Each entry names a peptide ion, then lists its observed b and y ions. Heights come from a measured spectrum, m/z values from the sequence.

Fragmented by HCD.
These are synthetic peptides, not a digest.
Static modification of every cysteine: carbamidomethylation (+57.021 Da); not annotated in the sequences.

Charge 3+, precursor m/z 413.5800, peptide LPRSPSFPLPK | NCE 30
147.113:0.080 y1
211.144:0.060 b2
227.655:0.150 y4^2
244.166:1.000 y2
276.169:0.020 b5^2
301.189:0.010 y5^2
319.685:0.030 b6^2
357.250:0.070 y3
367.245:0.020 b3
441.745:0.020 b8^2
454.302:0.290 y4
514.798:0.030 y9^2
563.324:0.650 y10^2
601.371:0.050 y5
638.362:0.240 b6
688.403:0.020 y6
785.430:0.100 b7
882.483:0.280 b8

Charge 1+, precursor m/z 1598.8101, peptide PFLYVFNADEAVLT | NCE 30
245.128:0.630 b2
358.213:1.000 b3
521.276:0.840 b4
620.344:0.590 b5
767.413:0.280 b6
881.456:0.100 b7
952.493:0.200 b8
1067.520:0.250 b9
1196.562:0.130 b10
1267.599:0.150 b11

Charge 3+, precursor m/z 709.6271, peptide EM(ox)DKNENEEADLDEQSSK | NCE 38
147.113:0.200 y1
234.145:0.290 y2
277.085:0.070 b2
321.177:0.690 y3
382.150:0.020 b6^2
392.112:0.040 b3
449.235:0.370 y4
503.693:0.030 b8^2
561.251:0.100 y10^2
578.278:0.600 y5
634.250:0.070 b5
693.305:1.000 y6
763.293:0.150 b6
806.389:0.610 y7
877.336:0.080 b7
921.416:0.610 y8
992.453:0.640 y9
1006.378:0.030 b8
1121.496:0.160 y10

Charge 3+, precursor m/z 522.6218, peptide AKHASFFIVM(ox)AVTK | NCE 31
147.113:0.080 y1
200.139:0.080 b2
248.160:0.220 y2
321.672:0.060 b6^2
332.689:0.150 y6^2
337.198:0.030 b3
347.229:0.100 y3
389.231:0.070 y7^2
395.206:0.250 b7^2
408.235:0.050 b4
418.266:0.230 y4
451.748:0.120 b8^2
462.765:0.020 y8^2
495.267:0.050 b5
565.301:0.550 y5
574.800:0.040 b10^2
610.318:0.020 b11^2
642.336:0.210 b6
664.370:1.000 y6
710.376:0.030 b13^2
777.454:0.350 y7
789.404:0.550 b7
902.488:0.150 b8
924.522:0.070 y8
1001.557:0.030 b9

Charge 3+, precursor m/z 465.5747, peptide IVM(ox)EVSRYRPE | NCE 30
148.060:0.040 y1
213.160:0.080 b2
245.113:0.040 y2
360.195:0.010 b3
453.743:0.070 y7^2
518.265:0.180 y8^2
564.278:0.020 y4
588.306:0.020 b5
591.782:1.000 y9^2
641.316:0.760 y10^2

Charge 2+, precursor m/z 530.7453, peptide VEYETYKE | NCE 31
148.060:0.080 y1
229.118:0.840 b2
276.155:0.520 y2
439.219:0.230 y3
540.266:0.290 y4
669.309:0.180 y5
832.372:1.000 y6
961.415:0.360 y7

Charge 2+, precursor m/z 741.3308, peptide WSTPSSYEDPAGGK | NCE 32
147.113:0.030 y1
204.134:0.050 y2
261.156:0.150 y3
274.119:0.080 b2
332.193:0.040 y4
375.166:0.040 b3
429.246:1.000 y5
544.273:0.160 y6
554.251:0.270 y11^2
604.775:0.090 y12^2
673.315:0.140 y7
836.378:0.160 y8
923.411:0.220 y9
1010.443:0.260 y10
1107.495:0.630 y11
1208.543:0.090 y12
1295.575:0.100 y13

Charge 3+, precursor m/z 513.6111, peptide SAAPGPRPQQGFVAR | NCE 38
159.076:0.560 b2
175.119:0.170 y1
230.114:0.080 b3
246.156:0.040 y2
345.224:0.040 y3
451.746:0.030 y8^2
492.293:0.030 y4
529.796:0.010 y9^2
549.314:0.110 y5
578.323:0.300 y10^2
606.833:0.690 y11^2
647.339:0.120 b13^2
655.360:1.000 y12^2
677.373:0.050 y6
690.878:0.120 y13^2
726.397:0.010 y14^2
902.484:0.180 y8

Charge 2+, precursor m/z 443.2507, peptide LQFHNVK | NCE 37
147.113:0.738 y1
242.150:0.512 b2
246.181:0.179 y2
249.145:0.155 y4^2
322.679:0.036 y5^2
360.224:1.000 y3
497.283:0.762 y4
526.277:0.024 b4
640.320:0.083 b5
644.352:0.667 y5
772.410:0.095 y6